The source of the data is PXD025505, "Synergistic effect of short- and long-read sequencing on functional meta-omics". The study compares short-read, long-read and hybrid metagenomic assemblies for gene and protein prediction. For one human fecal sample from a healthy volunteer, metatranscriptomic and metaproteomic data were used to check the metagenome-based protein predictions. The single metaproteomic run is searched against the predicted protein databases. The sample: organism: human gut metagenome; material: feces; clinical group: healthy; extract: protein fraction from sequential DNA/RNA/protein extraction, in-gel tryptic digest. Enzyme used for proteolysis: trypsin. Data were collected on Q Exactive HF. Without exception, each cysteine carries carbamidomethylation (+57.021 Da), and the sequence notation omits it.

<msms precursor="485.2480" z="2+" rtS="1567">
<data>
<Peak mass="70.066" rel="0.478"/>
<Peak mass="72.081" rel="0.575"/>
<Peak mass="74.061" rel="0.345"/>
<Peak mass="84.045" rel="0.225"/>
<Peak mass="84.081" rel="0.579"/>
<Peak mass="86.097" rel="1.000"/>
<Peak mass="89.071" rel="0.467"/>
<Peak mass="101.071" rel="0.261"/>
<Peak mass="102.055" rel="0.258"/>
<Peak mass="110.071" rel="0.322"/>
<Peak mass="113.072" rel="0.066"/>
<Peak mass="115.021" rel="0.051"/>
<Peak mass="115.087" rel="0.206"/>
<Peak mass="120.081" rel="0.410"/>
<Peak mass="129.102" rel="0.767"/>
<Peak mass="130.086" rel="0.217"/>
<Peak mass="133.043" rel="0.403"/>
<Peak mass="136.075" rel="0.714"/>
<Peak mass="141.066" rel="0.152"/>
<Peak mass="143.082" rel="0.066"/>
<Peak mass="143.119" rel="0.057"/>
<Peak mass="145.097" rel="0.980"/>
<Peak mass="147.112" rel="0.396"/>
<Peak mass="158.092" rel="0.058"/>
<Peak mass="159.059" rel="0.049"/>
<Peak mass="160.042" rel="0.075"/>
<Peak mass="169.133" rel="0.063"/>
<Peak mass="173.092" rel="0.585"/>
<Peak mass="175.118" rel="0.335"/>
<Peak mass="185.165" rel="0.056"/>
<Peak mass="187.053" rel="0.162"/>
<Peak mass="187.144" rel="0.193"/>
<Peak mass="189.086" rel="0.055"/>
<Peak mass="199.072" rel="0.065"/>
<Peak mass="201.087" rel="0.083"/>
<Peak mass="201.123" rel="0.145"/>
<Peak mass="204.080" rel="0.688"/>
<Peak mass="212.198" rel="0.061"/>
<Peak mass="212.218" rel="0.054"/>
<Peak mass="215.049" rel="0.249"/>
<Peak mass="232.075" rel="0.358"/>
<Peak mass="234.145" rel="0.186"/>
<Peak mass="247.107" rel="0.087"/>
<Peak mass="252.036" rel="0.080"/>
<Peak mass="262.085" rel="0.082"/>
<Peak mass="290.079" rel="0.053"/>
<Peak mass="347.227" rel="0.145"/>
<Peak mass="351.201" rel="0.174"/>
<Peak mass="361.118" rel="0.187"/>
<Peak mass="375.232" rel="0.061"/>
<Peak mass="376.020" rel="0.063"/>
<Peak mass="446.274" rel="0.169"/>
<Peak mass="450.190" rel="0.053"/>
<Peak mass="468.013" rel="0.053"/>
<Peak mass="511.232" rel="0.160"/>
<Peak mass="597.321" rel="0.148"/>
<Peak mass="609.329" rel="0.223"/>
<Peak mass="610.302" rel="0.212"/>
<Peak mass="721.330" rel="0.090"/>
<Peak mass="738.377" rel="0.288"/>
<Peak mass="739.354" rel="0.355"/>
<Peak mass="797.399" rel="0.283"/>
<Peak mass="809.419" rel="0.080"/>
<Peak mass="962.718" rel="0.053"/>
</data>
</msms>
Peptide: TAAESYLSK [secure, 99%]
Modified residues: none
Calculated mass: 968.4815 Da
Measured neutral mass: 968.481 Da
Residues whose order the peaks leave open: T1-A2, A3-E4, S5-Y6
Peak labels: {"86.10": "imm. L/I", "145.10": "a2", "129.10": "y1-H2O", "136.08": "imm. Y", "173.09": "b2", "84.08": "imm. K-NH3", "147.11": "y1", "74.06": "a1", "797.40": "y7", "102.06": "imm. E", "84.05": "imm. E-H2O", "130.09": "y1-NH3", "234.15": "y2", "597.32": "y5", "347.23": "y3"}
Another precursor seems to contribute: ACEVCGFK [z=2] - b2 232.08, y3 351.20, b3 361.12, y4 511.23, y5 610.30